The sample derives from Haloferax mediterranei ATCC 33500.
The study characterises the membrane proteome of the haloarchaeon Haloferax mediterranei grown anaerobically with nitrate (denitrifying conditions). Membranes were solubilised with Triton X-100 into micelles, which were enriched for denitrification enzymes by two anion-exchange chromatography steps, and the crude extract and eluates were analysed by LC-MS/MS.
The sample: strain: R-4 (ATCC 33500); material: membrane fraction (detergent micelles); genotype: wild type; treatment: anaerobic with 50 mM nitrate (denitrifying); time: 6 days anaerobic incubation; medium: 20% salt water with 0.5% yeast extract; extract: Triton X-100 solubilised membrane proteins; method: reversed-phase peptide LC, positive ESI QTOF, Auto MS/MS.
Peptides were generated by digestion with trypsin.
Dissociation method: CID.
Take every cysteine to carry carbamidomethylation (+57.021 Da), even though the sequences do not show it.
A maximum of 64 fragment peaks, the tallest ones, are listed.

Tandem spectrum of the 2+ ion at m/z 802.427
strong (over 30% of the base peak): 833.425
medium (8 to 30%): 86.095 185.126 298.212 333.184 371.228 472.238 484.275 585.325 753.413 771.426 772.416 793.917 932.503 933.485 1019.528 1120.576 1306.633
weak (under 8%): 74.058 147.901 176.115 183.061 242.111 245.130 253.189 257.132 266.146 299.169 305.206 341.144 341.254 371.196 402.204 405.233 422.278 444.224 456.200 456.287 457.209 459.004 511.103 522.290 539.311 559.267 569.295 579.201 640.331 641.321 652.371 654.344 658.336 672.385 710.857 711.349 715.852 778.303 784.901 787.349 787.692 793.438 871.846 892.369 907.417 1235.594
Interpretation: IAIADTSVPNAFATGR (very high, 99%)
Mods: none
Formula: C70H114N20O23
Calculated monoisotopic mass: 1602.8366 Da
Cleavages seen: 8 of 15
Taxon: Haloferax mediterranei
Order taken from the database: I1-A2, P9-A13, T14-R16
Annotated peaks: 86.095 = imm. L/I, 185.126 = b2, 298.212 = b3, 333.184 = y3, 484.275 = b5, 585.325 = b6, 654.344 = b7-H2O, 753.413 = b8-H2O, 771.426 = b8, 793.917 = precursor-NH3 2+, 833.425 = y8, 932.503 = y9, 1019.528 = y10, 1120.576 = y11, 1235.594 = y12, 1306.633 = y13